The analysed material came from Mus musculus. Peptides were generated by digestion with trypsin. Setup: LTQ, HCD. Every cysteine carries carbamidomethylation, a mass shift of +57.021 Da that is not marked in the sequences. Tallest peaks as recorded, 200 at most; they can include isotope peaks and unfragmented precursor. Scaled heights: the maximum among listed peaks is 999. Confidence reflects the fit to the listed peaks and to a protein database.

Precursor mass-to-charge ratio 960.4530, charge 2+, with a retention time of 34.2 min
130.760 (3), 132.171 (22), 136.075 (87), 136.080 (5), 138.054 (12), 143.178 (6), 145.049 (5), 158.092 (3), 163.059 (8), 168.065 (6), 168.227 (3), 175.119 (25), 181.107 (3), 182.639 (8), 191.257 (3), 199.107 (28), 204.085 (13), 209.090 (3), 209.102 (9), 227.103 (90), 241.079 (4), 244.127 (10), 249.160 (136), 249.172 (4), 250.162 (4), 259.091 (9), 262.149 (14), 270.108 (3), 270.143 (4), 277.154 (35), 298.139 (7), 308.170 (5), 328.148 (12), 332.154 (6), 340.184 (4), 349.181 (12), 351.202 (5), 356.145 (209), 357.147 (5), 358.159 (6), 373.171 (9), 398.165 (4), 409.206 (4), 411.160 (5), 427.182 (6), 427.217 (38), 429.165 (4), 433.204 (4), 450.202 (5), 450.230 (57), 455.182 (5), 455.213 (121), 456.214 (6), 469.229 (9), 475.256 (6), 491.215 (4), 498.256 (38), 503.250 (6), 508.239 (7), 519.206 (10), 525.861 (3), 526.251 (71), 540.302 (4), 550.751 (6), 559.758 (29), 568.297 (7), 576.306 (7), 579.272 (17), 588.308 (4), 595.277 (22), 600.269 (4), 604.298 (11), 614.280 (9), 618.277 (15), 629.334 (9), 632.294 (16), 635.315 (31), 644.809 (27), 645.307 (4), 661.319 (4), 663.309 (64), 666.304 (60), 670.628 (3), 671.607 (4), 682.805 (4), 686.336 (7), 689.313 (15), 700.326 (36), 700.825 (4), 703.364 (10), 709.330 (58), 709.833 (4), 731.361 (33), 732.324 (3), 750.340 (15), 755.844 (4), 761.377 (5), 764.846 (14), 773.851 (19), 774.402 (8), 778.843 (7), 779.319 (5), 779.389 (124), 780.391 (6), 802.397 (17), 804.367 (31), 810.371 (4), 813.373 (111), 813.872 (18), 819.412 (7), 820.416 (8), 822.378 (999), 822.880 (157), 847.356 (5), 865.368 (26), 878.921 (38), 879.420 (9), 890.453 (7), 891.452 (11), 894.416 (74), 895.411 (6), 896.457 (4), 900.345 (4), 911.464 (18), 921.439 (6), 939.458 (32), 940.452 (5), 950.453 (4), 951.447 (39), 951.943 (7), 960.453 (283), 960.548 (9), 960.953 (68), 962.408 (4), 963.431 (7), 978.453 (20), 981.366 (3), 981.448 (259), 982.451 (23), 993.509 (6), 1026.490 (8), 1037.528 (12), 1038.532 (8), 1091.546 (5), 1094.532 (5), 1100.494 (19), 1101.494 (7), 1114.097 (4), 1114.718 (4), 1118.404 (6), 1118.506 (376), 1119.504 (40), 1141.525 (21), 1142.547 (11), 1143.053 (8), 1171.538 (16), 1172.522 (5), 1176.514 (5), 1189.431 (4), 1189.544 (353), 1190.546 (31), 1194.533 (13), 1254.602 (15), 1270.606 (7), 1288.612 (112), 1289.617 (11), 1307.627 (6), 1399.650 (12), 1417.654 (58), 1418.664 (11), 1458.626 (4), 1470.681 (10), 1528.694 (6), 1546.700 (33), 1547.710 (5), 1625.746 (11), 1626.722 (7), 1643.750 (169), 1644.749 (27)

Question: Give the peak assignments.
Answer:
136.075  Y immonium
158.092  y1-NH3
175.119  y1
181.107  internal AH-CO
199.107  internal PE-CO
209.090  internal PE-H2O
209.102  internal AH
227.103  internal PE
241.079  internal EE-H2O
249.160  a2
250.162  a2 isotope
259.091  internal EE
262.149  y2
277.154  b2
308.170  internal VAH
332.154  y3-NH3
340.184  internal LPE
349.181  y3
356.145  internal PEE
357.147  internal PEE isotope
358.159  internal EEV
411.160  internal AHSD
433.204  y4-NH3
450.230  y4
455.213  internal PEEV
456.214  internal PEEV isotope
469.229  internal LPEE
475.256  a4
503.250  b4
526.251  internal PEEVA
550.751  y10-H2O++
559.758  y10++
579.272  y5
595.277  y11++
604.298  a5
614.280  b5-H2O
632.294  b5
644.809  y12++
645.307  y12++ isotope
663.309  internal PEEVAH
666.304  y6
700.326  y13-H2O++
700.825  y13-H2O++ isotope
703.364  a6
709.330  y13++
709.833  y13++ isotope
731.361  b6
761.377  y7-H2O
764.846  y14-H2O++
773.851  y14++
774.402  a7
779.389  y7
780.391  y7 isotope
802.397  b7
813.373  y15-H2O++
813.872  y15-H2O++ isotope
822.378  y15++
822.880  y15++ isotope
878.921  y16++
879.420  y16++ isotope
894.416  y8
911.464  a8
921.439  b8-H2O
939.458  b8
951.447  precursor-H2O++
951.943  precursor-H2O++ isotope
960.453  precursor++
960.953  precursor++ isotope
963.431  y9-H2O
981.448  y9
982.451  y9 isotope
1026.490  b9
1100.494  y10-H2O
1101.494  y10-H2O isotope
1118.506  y10
1119.504  y10 isotope
1141.525  b10
1171.538  y11-H2O
1172.522  y11-NH3
1189.544  y11
1190.546  y11 isotope
1254.602  b11
1270.606  y12-H2O
1288.612  y12
1289.617  y12 isotope
1399.650  y13-H2O
1417.654  y13
1418.664  y13 isotope
1470.681  b13
1528.694  y14-H2O
1546.700  y14
1547.710  y14 isotope
1625.746  y15-H2O
1626.722  y15-NH3
1643.750  y15
1644.749  y15 isotope

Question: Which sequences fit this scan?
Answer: YLPEEVAHSDISETSSR (prob. 0.99)

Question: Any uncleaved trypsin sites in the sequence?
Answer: None.